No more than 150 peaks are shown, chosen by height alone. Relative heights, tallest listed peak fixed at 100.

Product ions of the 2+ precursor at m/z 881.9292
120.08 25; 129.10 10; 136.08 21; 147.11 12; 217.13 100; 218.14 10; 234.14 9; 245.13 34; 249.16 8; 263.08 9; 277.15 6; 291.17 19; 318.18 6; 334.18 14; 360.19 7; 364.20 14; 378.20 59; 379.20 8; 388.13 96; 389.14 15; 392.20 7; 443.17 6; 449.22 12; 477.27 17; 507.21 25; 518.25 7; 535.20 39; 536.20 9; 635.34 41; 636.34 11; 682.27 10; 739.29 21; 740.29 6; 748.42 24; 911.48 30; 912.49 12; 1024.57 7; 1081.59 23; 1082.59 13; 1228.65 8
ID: C[Pyro-carbamidomethyl]FPFFGLYLGTVSGSK 70%
Observed mass: 1761.844 Da
Assignments:
120.08	imm F
129.10	y(1)-H2O
136.08	imm Y
147.11	y(1)
217.13	int FP-CO
218.14	int FP-CO isotope
234.14	y(2)
245.13	int FP
249.16	int LY-CO
263.08	a(2)
277.15	int LY
291.17	y(3)
318.18	int FGL
334.18	int GLY
360.19	y(4)-H2O
378.20	y(4)
379.20	y(4) isotope
388.13	b(3)
389.14	b(3) isotope
392.20	int FPF
449.22	int PFFG
477.27	y(5)
507.21	a(4)
535.20	b(4)
536.20	b(4) isotope
635.34	y(7)
636.34	y(7) isotope
682.27	b(5)
739.29	b(6)
740.29	b(6) isotope
748.42	y(8)
911.48	y(9)
912.49	y(9) isotope
1024.57	y(10)
1081.59	y(11)
1082.59	y(11) isotope
1228.65	y(12)

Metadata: The biological material was derived from Rattus norvegicus. Experimental condition: method: nanoLC-MS/MS, data-dependent acquisition, label-free. The digestion used trypsin.